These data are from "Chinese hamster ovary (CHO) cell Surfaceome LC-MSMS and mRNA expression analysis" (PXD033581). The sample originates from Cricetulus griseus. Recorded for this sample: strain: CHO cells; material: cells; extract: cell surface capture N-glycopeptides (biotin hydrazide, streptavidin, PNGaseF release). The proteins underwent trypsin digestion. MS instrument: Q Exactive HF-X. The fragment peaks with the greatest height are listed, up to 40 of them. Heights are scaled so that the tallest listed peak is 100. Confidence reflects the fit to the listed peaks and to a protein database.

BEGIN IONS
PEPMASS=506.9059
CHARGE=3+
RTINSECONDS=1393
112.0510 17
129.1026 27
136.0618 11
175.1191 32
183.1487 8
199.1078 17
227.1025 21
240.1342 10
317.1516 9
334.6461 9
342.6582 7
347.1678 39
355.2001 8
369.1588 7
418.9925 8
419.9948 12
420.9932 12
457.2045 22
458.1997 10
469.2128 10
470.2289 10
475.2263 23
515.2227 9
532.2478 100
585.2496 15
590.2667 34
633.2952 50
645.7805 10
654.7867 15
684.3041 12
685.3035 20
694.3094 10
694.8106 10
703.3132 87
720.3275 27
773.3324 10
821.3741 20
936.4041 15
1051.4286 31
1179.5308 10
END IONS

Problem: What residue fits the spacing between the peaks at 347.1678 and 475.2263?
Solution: Gap 128.0585: glutamine (Q), residue mass 128.0586.

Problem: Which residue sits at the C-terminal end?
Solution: Residue: arginine (R).

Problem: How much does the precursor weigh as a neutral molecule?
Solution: From (m/z − 1.00728) × 3 we get 1517.696 Da.

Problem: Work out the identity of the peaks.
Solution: {"175.1191": "y1", "347.1678": "y3", "475.2263": "y4", "532.2478": "y5", "633.2952": "y6", "317.1516": "y6++", "720.3275": "y7", "821.3741": "y8", "936.4041": "y9", "1051.4286": "y10", "1179.5308": "y11", "590.2667": "y11++", "654.7867": "y12++", "703.3132": "y13++", "469.2128": "y13+++", "458.1997": "y4-NH3", "515.2227": "y5-NH3", "645.7805": "y12-H2O++", "694.3094": "y13-H2O++", "183.1487": "a2", "199.1078": "internal-PE-CO", "227.1025": "internal-PE", "355.2001": "internal-PEK", "585.2496": "internal-PEKN(deam)D", "694.8106": "y13-H2O++ iso1"}

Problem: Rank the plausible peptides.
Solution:
#1 IPEKN(deam)DTSTGQGDR, probability 99%